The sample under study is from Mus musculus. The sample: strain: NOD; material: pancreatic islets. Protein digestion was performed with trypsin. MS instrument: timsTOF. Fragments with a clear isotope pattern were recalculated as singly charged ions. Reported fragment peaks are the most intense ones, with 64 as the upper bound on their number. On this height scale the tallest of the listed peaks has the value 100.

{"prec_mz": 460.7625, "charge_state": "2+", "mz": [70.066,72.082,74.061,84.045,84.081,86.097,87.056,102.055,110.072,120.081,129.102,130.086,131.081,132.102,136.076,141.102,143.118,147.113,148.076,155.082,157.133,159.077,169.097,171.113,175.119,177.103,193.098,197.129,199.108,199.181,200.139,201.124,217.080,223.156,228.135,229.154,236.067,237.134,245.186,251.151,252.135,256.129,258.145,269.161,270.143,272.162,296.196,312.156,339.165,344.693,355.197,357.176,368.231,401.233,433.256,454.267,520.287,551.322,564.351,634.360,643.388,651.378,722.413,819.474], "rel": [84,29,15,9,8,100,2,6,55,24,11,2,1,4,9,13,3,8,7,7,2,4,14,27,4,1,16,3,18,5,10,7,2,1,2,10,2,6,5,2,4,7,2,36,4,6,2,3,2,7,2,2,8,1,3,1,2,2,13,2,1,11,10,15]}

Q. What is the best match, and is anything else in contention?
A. TPASPVVHI
Posterior probability: 99%
Close rivals: none found

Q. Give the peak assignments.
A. 132.102 = y1; 269.161 = y2; 368.231 = y3; 564.351 = y5; 651.378 = y6; 722.413 = y7; 819.474 = y8; 199.108 = b2; 270.143 = b3; 357.176 = b4; 251.151 = y2-H2O; 401.233 = y8-H2O++; 252.135 = b3-H2O; 339.165 = b4-H2O; 634.360 = b7-H2O; 74.061 = a1; 171.113 = a2; 131.081 = int. AS-CO; 141.102 = int. PA-CO; 159.077 = int. AS; 169.097 = int. PA; 197.129 = int. PV; 237.134 = int. VH; 256.129 = int. PAS; 296.196 = int. PVV; 355.197 = int. ASPV; 433.256 = int. PVVH; 551.322 = int. PASPVV; 70.066 = P immonium; 72.082 = V immonium; 86.097 = L/I immonium; 110.072 = H immonium

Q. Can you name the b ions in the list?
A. b2, b3 and b4.

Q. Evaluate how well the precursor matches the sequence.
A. That is an error of -2.5 ppm, since the calculated m/z is 460.7636.